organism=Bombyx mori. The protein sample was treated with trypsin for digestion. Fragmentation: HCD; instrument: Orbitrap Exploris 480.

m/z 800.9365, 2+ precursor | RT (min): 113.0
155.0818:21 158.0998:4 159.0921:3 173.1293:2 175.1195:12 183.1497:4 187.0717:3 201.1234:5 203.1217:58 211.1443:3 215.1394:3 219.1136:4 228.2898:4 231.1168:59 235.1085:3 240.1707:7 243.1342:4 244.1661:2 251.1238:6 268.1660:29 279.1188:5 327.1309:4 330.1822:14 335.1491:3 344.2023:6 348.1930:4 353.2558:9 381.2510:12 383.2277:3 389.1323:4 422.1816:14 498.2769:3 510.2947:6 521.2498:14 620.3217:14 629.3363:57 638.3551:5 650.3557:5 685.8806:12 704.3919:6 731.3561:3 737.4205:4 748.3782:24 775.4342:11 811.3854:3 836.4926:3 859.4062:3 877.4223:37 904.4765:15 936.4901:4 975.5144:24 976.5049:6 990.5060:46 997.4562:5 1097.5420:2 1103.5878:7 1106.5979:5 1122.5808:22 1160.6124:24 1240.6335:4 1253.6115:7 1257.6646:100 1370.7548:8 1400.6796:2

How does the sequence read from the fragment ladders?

The precursor ion at m/z 800.9365 carries charge 2+, so its neutral mass is 1599.858 Da.

y ladder (C-terminus first), start = water + proton (19.018):
y1 175.1195: +156.1017 = R
y2 335.1491: +160.0296 = C(+57.02)
y3 422.1816: +87.0325 = S
y4 521.2498: +99.0682 = V
y5 620.3217: +99.0719 = V
y6 748.3782: +128.0565 = Q
y7 877.4223: +129.0441 = E
y8 990.5060: +113.0837 = L/I
y9 1103.5878: +113.0818 = L/I
y10 1160.6124: +57.0246 = G
y11 1257.6646: +97.0522 = P
y12 1370.7548: +113.0902 = L/I
Difference between MH+ and the last y ion: 230.11 = a gap that may be M + V (this step gives no order)

b ladder, read from the N-terminal end, beginning with a proton (1.007):
b2 231.1168: +230.1095 = a gap that may be E + T, or M + V (this step gives no order)
b3 344.2023: +113.0855 = L/I
b5 498.2769: +154.0746 = a gap that may be G + P (this step gives no order)

Reading, N- to C-terminus: <230.1095>LPGLLEQVVSC(cam)R (unresolved stretches are given as masses). L = Leu or Ile.

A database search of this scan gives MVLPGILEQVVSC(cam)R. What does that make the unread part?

230.1095 Da is MV, whose residues add up to 230.109.
Whole peptide: calculated 1599.848 Da, measured 1599.858.

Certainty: fairly confident
Peak annotations: 155.08 int PG; 175.12 y1; 183.15 int LP-CO; 203.12 a2; 211.14 int LP; 215.14 int LE-CO; 231.12 b2; 243.13 int LE; 268.17 int LPG; 335.15 y2; 344.20 b3; 381.25 int LPGI; 422.18 y3; 498.28 b5; 510.29 int PGILE; 521.25 y4; 620.32 y5; 629.34 y11++; 638.36 int PGILEQ; 685.88 y12++; 731.36 y6-NH3; 748.38 y6; 859.41 y7-H2O; 877.42 y7; 990.51 y8; 1103.59 y9; 1160.61 y10; 1240.63 y11-NH3; 1257.66 y11; 1370.75 y12